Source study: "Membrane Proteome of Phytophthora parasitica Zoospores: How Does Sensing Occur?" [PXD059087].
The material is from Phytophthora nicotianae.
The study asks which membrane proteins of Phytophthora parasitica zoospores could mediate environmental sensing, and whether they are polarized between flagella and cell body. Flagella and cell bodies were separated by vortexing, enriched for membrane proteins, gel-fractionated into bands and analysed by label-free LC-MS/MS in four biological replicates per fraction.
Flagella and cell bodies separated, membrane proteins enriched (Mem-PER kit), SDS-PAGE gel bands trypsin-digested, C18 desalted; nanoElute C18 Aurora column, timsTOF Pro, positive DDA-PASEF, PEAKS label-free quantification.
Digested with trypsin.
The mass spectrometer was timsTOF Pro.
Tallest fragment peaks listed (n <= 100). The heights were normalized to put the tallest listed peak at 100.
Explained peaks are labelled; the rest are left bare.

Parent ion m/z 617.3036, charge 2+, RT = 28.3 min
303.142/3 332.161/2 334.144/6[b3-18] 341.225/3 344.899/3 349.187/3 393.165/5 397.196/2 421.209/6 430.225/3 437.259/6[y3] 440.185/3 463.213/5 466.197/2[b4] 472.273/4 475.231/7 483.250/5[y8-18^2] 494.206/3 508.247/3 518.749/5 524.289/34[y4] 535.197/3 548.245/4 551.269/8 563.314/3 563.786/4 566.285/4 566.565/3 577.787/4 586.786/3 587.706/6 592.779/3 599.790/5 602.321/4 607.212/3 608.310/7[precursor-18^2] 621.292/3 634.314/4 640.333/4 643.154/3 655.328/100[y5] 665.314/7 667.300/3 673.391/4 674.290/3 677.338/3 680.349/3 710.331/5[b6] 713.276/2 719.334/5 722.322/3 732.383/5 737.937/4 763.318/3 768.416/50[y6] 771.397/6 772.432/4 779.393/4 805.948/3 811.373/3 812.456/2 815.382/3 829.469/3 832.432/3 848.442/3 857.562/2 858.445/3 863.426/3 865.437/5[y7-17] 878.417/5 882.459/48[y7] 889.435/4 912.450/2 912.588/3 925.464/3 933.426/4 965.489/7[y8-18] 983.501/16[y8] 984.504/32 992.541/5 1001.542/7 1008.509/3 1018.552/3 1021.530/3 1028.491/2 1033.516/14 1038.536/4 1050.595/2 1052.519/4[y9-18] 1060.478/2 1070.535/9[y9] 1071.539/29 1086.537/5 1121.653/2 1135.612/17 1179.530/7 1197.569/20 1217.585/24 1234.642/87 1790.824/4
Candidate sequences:
* YSTNIMSYVR - almost certain, 99%
Theoretical neutral mass: 1232.5860 Da; Error: +5.4 ppm; Intensity explained: 37%; Order not shown by the fragments: Y8-R10